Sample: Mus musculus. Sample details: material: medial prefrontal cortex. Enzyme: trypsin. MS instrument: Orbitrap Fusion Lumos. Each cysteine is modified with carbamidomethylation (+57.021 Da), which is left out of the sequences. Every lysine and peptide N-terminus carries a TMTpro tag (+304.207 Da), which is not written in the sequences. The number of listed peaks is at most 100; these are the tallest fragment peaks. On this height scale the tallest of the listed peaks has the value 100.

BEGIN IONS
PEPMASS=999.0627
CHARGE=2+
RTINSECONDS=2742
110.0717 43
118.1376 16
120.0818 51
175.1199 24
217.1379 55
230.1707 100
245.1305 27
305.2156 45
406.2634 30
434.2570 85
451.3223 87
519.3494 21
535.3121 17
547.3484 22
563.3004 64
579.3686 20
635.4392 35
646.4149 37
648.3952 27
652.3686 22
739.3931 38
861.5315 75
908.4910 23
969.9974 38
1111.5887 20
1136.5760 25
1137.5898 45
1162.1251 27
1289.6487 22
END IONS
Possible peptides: {"EEPTFIDPEAIK": "90%"}
Formula: C79[13C]14H147N15[15N]4O28
Precursor error: +4.7 ppm
Identified fragments:
120.0818  immonium F
305.2156  whole tag
406.2634  a1
434.2570  b1
451.3223  y1
535.3121  a2
563.3004  b2
635.4392  y3
861.5315  y5
1136.5760  b7